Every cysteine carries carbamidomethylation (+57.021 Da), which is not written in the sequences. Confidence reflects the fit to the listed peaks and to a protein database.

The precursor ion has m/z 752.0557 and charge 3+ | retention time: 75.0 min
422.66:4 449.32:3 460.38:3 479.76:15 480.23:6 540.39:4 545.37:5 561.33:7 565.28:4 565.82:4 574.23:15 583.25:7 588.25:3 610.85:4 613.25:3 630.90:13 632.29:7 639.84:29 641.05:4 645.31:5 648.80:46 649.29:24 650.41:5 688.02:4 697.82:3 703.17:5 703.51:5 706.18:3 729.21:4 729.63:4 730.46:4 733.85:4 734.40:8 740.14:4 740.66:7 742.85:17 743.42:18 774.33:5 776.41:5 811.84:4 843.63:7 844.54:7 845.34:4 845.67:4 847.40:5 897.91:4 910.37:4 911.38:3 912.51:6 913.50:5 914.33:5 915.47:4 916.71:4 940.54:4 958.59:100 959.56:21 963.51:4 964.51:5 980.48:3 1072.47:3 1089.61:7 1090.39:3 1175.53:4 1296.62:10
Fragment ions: [(460.38, "y(4)"), (561.33, "y(5) +T"), (632.29, "y(6) +A"), (703.51, "y(7) +A"), (774.33, "y(8) +A"), (958.59, "y(10) +PS"), (479.76, "y(10)(2+)"), (1089.61, "y(11) +M"), (545.37, "y(11)(2+)"), (963.51, "b(9)"), (583.25, "b(11)(2+) +TT"), (1296.62, "b(12) +M"), (648.80, "b(12)(2+)"), (776.41, "b(15)(2+) +PSA"), (847.40, "b(17)(2+) +AA"), (897.91, "b(18)(2+) +T"), (940.54, "y(10)-H2O"), (574.23, "b(11)-H2O(2+)"), (639.84, "b(12)-H2O(2+)"), (959.56, "y(10) 13C")]
Ranking: {"FSRPPPPPSTTMPSAAATALTR": 0.90}
Modifications: none; Theoretical neutral mass: 2253.1576 Da; Precursor mass error: -5.5 ppm; Share of listed intensity explained: 55%; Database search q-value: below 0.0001; Protein: Fungal lipase-type domain-containing protein (AB1Y20_013942, A0AB34IGX3)

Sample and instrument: organism=Prymnesium parvum. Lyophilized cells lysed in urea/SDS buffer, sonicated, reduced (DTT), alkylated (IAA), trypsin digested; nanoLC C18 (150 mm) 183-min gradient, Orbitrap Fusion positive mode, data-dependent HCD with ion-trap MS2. Experimental condition: strain: 12B1; material: lyophilized cell pellet; extract: tryptic peptides (urea/SDS lysate). Digestion protease: trypsin. These are CID spectra acquired on Orbitrap Fusion. Fragment tolerance: 0.5 m/z.